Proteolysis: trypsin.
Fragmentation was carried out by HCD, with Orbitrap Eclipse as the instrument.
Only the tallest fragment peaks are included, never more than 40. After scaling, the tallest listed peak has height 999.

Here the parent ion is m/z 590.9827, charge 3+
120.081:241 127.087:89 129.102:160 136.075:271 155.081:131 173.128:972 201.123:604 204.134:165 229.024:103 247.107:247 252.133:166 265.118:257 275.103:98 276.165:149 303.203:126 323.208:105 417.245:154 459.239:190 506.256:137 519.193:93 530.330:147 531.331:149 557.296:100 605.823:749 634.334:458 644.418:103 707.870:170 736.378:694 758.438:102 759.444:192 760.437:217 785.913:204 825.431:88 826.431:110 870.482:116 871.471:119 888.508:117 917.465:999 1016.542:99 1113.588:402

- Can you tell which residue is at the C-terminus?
  Arginine (R).

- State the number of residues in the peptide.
  It has 17 residues.

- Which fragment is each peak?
  276.165: y2 +TR, 506.256: y4 +TE, 917.465: y8, 459.239: y8++, 1016.542: y9 +V, 1113.588: y10 +P, 557.296: y10++, 605.823: y11++ +P, 634.334: y12++ +G, 707.870: y13++ +F, 736.378: y14++ +G, 785.913: y15++ +V, 201.123: b2 +SL, 173.128: a2, 127.087: int(GP-CO), 155.081: int(GP), 252.133: int(GPP), 120.081: imm. F

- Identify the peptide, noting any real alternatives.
  SLVGFGPPVPAKDTETR
Confidence: 0.99

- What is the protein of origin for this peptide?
  SRC kinase signaling inhibitor 1 (SRCIN1, Q9C0H9), residues 551 to 567.